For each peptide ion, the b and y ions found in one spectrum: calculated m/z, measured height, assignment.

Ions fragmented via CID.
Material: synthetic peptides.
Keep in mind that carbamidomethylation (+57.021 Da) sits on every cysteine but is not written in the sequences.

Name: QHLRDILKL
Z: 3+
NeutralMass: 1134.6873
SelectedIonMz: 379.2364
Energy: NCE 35
data:
  132.10: 19  # y1
  187.14: 1  # y3++
  190.11: 2  # b3++
  266.12: 3  # b2
  268.16: 11  # b4++
  301.20: 2  # y5++
  325.67: 1  # b5++
  379.21: 31  # b3
  379.25: 31  # y6++
  382.21: 1  # b6++
  435.79: 62  # y7++
  438.76: 5  # b7++
  486.36: 13  # y4
  502.80: 100  # b8++
  535.31: 1  # b4
  601.39: 6  # y5
  650.34: 1  # b5
  757.49: 1  # y6
  876.51: 1  # b7

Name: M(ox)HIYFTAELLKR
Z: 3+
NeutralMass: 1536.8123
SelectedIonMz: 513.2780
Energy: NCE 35
data:
  152.11: 1  # y2++
  175.12: 7  # y1
  199.60: 1  # b3++
  208.65: 1  # y3++
  265.19: 9  # y4++
  281.13: 1  # b4++
  285.10: 18  # b2
  303.21: 13  # y2
  329.72: 6  # y5++
  354.66: 1  # b5++
  365.23: 10  # y6++
  398.19: 17  # b3
  405.19: 5  # b6++
  415.76: 7  # y7++
  416.30: 37  # y3
  440.70: 4  # b7++
  489.29: 19  # y8++
  505.23: 4  # b8++
  529.38: 26  # y4
  561.25: 12  # b4
  561.77: 12  # b9++
  570.82: 65  # y9++
  618.31: 7  # b10++
  627.37: 100  # y10++
  658.42: 27  # y5
  682.36: 2  # b11++
  695.90: 28  # y11++
  708.32: 9  # b5
  729.46: 17  # y6
  809.37: 7  # b6
  830.51: 8  # y7
  880.40: 8  # b7
  977.58: 4  # y8
  1009.44: 10  # b8
  1122.53: 2  # b9
  1140.64: 1  # y9
  1235.61: 1  # b10
  1253.73: 1  # y10

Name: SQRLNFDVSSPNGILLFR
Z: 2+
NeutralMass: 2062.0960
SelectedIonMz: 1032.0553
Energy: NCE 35
data:
  372.20: 3  # b3
  435.27: 2  # y3
  485.28: 2  # b4
  508.80: 1  # y9++
  524.26: 2  # b9++
  548.36: 3  # y4
  552.31: 1  # y10++
  599.33: 4  # b5
  616.31: 3  # b11++
  659.36: 2  # y12++
  661.44: 3  # y5
  673.33: 1  # b12++
  718.46: 9  # y6
  746.39: 4  # b6
  758.38: 2  # b14++
  832.50: 1  # y7
  846.46: 4  # y15++
  861.42: 100  # b7
  871.47: 3  # b16++
  924.51: 6  # y16++
  929.56: 18  # y8
  960.49: 8  # b8
  988.54: 7  # y17++
  1016.59: 15  # y9
  1047.52: 3  # b9
  1103.62: 20  # y10
  1134.55: 8  # b10
  1202.69: 90  # y11
  1231.61: 1  # b11
  1317.72: 10  # y12
  1345.65: 2  # b12
  1402.67: 1  # b13
  1464.78: 4  # y13
  1515.76: 4  # b14
  1578.83: 4  # y14
  1628.84: 3  # b15
  1691.91: 4  # y15
  1741.92: 1  # b16
  1888.99: 2  # b17

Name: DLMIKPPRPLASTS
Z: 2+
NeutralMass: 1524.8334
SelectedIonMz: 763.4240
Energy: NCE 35
data:
  229.12: 4  # b2
  294.13: 1  # y3
  360.16: 20  # b3
  365.17: 1  # y4
  366.21: 1  # y7++
  398.23: 1  # b7++
  414.73: 1  # y8++
  463.26: 3  # y9++
  473.24: 7  # b4
  476.28: 1  # b8++
  478.25: 1  # y5
  524.80: 1  # b9++
  527.31: 4  # y10++
  575.30: 1  # y6
  581.34: 1  # b10++
  583.85: 2  # y11++
  601.34: 1  # b5
  616.86: 2  # b11++
  649.37: 4  # y12++
  660.38: 2  # b12++
  698.39: 2  # b6
  705.91: 13  # y13++
  710.90: 5  # b13++
  731.40: 9  # y7
  795.44: 1  # b7
  828.46: 3  # y8
  925.51: 100  # y9
  951.54: 2  # b8
  1048.60: 1  # b9
  1053.61: 18  # y10
  1161.68: 1  # b10
  1166.69: 4  # y11
  1232.72: 1  # b11
  1297.73: 1  # y12
  1319.75: 1  # b12
  1420.80: 1  # b13

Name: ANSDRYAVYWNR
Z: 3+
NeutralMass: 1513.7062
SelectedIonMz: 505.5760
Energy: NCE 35
data:
  175.12: 3  # y1
  186.09: 5  # b2
  238.12: 2  # y3++
  273.12: 1  # b3
  289.16: 15  # y2
  319.66: 58  # y4++
  354.16: 1  # b6++
  369.19: 22  # y5++
  388.15: 1  # b4
  389.68: 16  # b7++
  404.71: 3  # y6++
  439.21: 52  # b8++
  475.24: 75  # y3
  486.24: 2  # y7++
  520.74: 29  # b9++
  544.25: 1  # b5
  564.29: 2  # y8++
  613.78: 13  # b10++
  621.80: 6  # y9++
  638.30: 100  # y4
  665.32: 53  # y10++
  670.80: 2  # b11++
  707.31: 4  # b6
  722.34: 4  # y11++
  737.37: 22  # y5
  778.35: 18  # b7
  808.41: 3  # y6
  877.42: 26  # b8
  1040.48: 1  # b9

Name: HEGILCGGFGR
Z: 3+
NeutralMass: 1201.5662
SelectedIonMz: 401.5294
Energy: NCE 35
data:
  134.06: 1  # b2++
  175.12: 4  # y1
  190.11: 2  # y3++
  218.62: 2  # y4++
  219.11: 1  # b4++
  232.14: 6  # y2
  247.13: 15  # y5++
  267.11: 1  # b2
  275.65: 18  # b5++
  324.13: 6  # b3
  327.14: 53  # y6++
  355.67: 100  # b6++
  379.21: 15  # y3
  383.69: 19  # y7++
  384.18: 29  # b7++
  412.69: 6  # b8++
  436.23: 17  # y4
  437.21: 33  # b4
  440.23: 1  # y8++
  468.74: 1  # y9++
  486.22: 7  # b9++
  493.25: 92  # y5
  514.73: 2  # b10++
  533.26: 1  # y10++
  550.30: 45  # b5
  653.28: 11  # y6
  710.33: 9  # b6
  766.37: 1  # y7
  767.35: 1  # b7
  824.37: 1  # b8

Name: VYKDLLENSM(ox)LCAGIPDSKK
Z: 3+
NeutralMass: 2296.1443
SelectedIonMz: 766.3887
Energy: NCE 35
data:
  263.14: 3  # b2
  275.21: 3  # y2
  310.18: 3  # b5++
  344.21: 4  # y6++
  362.24: 12  # y3
  372.72: 3  # y7++
  391.23: 4  # b3
  408.23: 2  # y8++
  431.24: 4  # b7++
  477.27: 5  # y4
  488.25: 7  # y9++
  488.26: 7  # b8++
  506.26: 11  # b4
  544.79: 9  # y10++
  574.32: 100  # y5
  605.29: 4  # b10++
  618.31: 17  # y11++
  619.34: 28  # b5
  687.40: 18  # y6
  718.85: 23  # y13++
  732.43: 28  # b6
  741.85: 7  # b12++
  744.43: 34  # y7
  777.37: 3  # b13++
  783.37: 13  # y14++
  805.88: 7  # b14++
  815.46: 27  # y8
  839.91: 42  # y15++
  861.47: 18  # b7
  862.42: 21  # b15++
  896.45: 47  # y16++
  953.97: 87  # y17++
  968.46: 7  # b17++
  975.49: 39  # y9
  975.51: 39  # b8
  1011.98: 6  # b18++
  1018.01: 68  # y18++
  1062.55: 5  # b9
  1076.03: 4  # b19++
  1088.58: 9  # y10
  1099.55: 7  # y19++
  1209.58: 7  # b10
  1235.61: 18  # y11
  1322.64: 3  # y12
  1322.67: 3  # b11
  1436.69: 1  # y13
  1482.70: 1  # b12
  1723.84: 2  # b15

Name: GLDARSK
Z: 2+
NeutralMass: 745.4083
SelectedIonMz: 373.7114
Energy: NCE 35
data:
  147.11: 6  # y1
  171.11: 23  # b2
  231.15: 7  # y4++
  234.14: 3  # y2
  257.14: 2  # b5++
  286.14: 16  # b3
  288.66: 28  # y5++
  345.20: 22  # y6++
  357.18: 53  # b4
  390.25: 5  # y3
  461.28: 37  # y4
  513.28: 4  # b5
  576.31: 100  # y5
  600.31: 7  # b6
  689.39: 1  # y6

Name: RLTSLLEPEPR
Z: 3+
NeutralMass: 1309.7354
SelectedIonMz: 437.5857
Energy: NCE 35
data:
  175.12: 1  # y1
  186.12: 1  # b3++
  201.11: 1  # y3++
  249.64: 65  # y4++
  270.19: 1  # b2
  272.17: 13  # y2
  286.18: 1  # b5++
  314.16: 6  # y5++
  342.72: 35  # b6++
  370.70: 6  # y6++
  371.24: 2  # b3
  401.21: 2  # y3
  407.25: 83  # b7++
  427.24: 1  # y7++
  455.77: 1  # b8++
  458.27: 1  # b4
  498.27: 100  # y4
  520.29: 1  # b9++
  521.28: 1  # y9++
  568.82: 1  # b10++
  571.36: 34  # b5
  627.31: 12  # y5
  684.44: 20  # b6
  740.39: 1  # y6
  813.48: 19  # b7
  940.51: 1  # y8

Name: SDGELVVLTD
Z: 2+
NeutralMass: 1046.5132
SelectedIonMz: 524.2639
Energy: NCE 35
data:
  203.07: 19  # b2
  235.09: 6  # y2
  260.09: 4  # b3
  348.18: 5  # y3
  389.13: 19  # b4
  447.24: 28  # y4
  502.21: 49  # b5
  546.31: 12  # y5
  601.28: 100  # b6
  659.40: 8  # y6
  700.35: 12  # b7
  788.44: 1  # y7
  813.44: 2  # b8
  845.46: 13  # y8
  914.48: 2  # b9
  960.49: 1  # y9

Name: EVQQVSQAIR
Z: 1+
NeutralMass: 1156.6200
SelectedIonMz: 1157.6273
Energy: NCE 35
data:
  357.18: 2  # b3
  359.24: 3  # y3
  485.24: 9  # b4
  487.30: 4  # y4
  574.33: 7  # y5
  584.30: 17  # b5
  671.34: 5  # b6
  673.40: 9  # y6
  799.39: 4  # b7
  801.46: 10  # y7
  870.43: 16  # b8
  929.52: 7  # y8
  983.52: 7  # b9
  1028.58: 100  # y9

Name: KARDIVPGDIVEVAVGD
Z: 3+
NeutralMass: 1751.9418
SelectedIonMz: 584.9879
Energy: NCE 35
data:
  191.07: 10  # y2
  200.14: 1  # b2
  236.14: 1  # b4++
  290.13: 7  # y3
  292.68: 1  # b5++
  342.21: 3  # b6++
  356.24: 1  # b3
  361.17: 3  # y4
  390.74: 1  # b7++
  419.25: 1  # b8++
  460.24: 2  # y5
  471.27: 1  # b4
  476.76: 1  # b9++
  533.31: 2  # b10++
  584.35: 1  # b5
  589.28: 1  # y6
  647.36: 6  # b12++
  683.42: 2  # b6
  688.35: 1  # y7
  696.90: 12  # b13++
  732.41: 54  # b14++
  777.41: 1  # y15++
  780.47: 1  # b7
  781.95: 100  # b15++
  801.44: 1  # y8
  810.46: 16  # b16++
  812.93: 2  # y16++
  837.49: 1  # b8
  916.46: 1  # y9
  952.52: 1  # b9
  973.48: 1  # y10
  1065.61: 1  # b10
  1070.54: 1  # y11
  1164.67: 1  # b11
  1169.60: 1  # y12

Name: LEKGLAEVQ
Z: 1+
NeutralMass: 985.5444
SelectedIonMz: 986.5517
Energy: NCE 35
data:
  371.23: 3  # b3
  375.19: 1  # y3
  428.25: 2  # b4
  446.22: 1  # y4
  541.33: 9  # b5
  559.31: 1  # y5
  612.37: 18  # b6
  616.33: 5  # y6
  741.41: 32  # b7
  744.43: 24  # y7
  840.48: 100  # b8
  873.47: 1  # y8